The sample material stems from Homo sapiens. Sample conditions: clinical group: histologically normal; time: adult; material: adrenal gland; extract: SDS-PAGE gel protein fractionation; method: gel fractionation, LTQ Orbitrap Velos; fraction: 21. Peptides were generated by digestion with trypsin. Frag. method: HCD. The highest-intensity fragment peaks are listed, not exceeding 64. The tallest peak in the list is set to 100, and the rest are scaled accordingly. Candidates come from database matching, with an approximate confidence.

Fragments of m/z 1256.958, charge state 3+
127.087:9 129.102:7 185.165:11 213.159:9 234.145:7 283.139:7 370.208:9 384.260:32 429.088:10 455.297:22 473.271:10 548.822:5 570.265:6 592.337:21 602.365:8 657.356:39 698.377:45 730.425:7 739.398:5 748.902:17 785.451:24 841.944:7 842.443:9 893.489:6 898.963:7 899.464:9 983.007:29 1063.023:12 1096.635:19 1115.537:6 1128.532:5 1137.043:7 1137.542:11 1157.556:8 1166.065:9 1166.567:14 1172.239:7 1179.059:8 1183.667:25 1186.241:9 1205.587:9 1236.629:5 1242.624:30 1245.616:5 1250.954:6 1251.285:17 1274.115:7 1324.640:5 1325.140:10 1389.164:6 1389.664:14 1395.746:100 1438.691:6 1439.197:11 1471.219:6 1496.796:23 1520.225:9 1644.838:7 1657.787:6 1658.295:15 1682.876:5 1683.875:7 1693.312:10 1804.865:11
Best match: (carb)-LVKAFQYVETHGEVC(cam)PANWTPDSPTIKPSPAASK (confidence 0.50); LVK(carb)AFQYVETHGEVC(cam)PANWTPDSPTIKPSPAASK (confidence 0.50)
These differ only in where the modification sits.
Protein's organism: Homo sapiens
Assigned peaks for the first candidate:
a1+	129.102
y2+	234.145
internal PAN	283.139
b3+	384.260
b4+	455.297
y5+	473.271
y11++	548.822
internal PANWT	570.265
y12++	592.337
b5+	602.365
y7+	657.356
y14++	698.377
b6+	730.425
y15++	748.902
y8+	785.451
y16++	841.944
y16++ isotope	842.443
b7+	893.489
y17++	898.963
y17++ isotope	899.464
y19++	983.007
y20++	1063.023
y11+	1096.635
b19-NH3++	1128.532
b19++	1137.043
b19++ isotope	1137.542
b20-NH3++	1179.059
y12+	1183.667
y23++	1205.587
precursor-H2O+++	1250.954
precursor-NH3+++	1251.285
y24++	1274.115
y25++	1324.640
y25++ isotope	1325.140
y26++	1389.164
y26++ isotope	1389.664
y14+	1395.746
y27++	1438.691
y27++ isotope	1439.197
y15+	1496.796
y28++	1520.225
b14+	1644.838
y30++	1657.787
y30++ isotope	1658.295
y16+	1682.876
y16+ isotope	1683.875
y31++	1693.312
b15+	1804.865